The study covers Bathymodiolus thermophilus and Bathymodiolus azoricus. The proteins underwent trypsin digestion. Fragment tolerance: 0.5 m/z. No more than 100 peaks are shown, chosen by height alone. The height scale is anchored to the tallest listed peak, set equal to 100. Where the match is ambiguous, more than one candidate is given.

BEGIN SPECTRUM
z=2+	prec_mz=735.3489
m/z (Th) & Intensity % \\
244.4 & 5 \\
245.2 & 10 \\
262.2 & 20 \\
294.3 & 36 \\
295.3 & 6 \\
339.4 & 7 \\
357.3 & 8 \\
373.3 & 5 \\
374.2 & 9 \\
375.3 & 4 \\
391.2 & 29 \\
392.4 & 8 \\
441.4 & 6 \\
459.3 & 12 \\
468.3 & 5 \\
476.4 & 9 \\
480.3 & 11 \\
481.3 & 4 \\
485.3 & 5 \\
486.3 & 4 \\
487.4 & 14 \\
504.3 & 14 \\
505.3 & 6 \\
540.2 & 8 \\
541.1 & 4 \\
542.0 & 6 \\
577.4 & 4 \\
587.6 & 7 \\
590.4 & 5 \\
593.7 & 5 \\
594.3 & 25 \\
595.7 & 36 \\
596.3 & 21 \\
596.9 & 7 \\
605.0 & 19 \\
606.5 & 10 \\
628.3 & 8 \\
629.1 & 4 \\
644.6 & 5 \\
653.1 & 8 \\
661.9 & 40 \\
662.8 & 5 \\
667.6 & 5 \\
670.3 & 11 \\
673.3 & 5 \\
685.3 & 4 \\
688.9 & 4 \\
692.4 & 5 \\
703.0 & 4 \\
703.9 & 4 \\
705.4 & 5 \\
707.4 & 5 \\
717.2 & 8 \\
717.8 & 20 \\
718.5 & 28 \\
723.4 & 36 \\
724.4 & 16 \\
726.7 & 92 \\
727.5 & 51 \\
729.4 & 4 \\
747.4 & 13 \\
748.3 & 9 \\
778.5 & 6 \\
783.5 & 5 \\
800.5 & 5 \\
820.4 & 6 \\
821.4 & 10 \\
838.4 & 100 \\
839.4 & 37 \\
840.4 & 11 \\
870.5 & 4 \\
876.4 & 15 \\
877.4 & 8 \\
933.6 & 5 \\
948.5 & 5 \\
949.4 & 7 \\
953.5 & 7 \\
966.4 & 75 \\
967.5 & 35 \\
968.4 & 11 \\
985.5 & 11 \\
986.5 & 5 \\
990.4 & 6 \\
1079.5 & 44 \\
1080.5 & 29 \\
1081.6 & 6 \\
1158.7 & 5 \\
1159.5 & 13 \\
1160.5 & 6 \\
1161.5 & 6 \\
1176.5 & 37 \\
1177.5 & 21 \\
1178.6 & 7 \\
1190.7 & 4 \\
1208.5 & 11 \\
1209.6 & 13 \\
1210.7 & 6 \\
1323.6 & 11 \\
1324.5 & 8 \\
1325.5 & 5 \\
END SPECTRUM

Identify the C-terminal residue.
K, lysine.

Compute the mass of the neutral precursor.
By the relation M = (m/z − 1.00728) × 2, M is 1468.683 Da.

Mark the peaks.
- y2 +FK, 294.3
- y4 +GE, 480.3
- y5 +N, 594.3
- y6 +E, 723.4
- y7 +D, 838.4
- y8 +K, 966.4
- y9 +L, 1079.5
- y10 +E, 1208.5
- y10(2+), 605.0
- y11(2+) +N, 661.9
- b2 +FN, 262.2
- b3 +E, 391.2
- b4 +L, 504.3
- b6 +KD, 747.4
- b7 +E, 876.4
- b8 +N, 990.4
- b10 +GE, 1176.5
- b11 +F, 1323.6
- y6-18, 705.4
- y7-18, 820.4
- y7-17, 821.4
- y8-18, 948.5
- y8-17, 949.4
- y10-18, 1190.7
- b2-17, 245.2
- b3-18, 373.3
- b3-17, 374.2
- b6-18, 729.4
- b10-17, 1159.5
- precursor-18(2+), 726.7
- b3+i, 392.4
- y4+i, 481.3
- b4+i, 505.3
- y6+i, 724.4
- y7+i, 839.4
- b7+i, 877.4
- y8+i, 967.5
- y9+i, 1080.5
- b10-17+i, 1160.5
- b10+i, 1177.5
- b11+i, 1324.5

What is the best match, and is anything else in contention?
1) FNELKDENGEFK - high

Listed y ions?
y2, y4, y5, y6, y7, y8, y9, y10 and y11.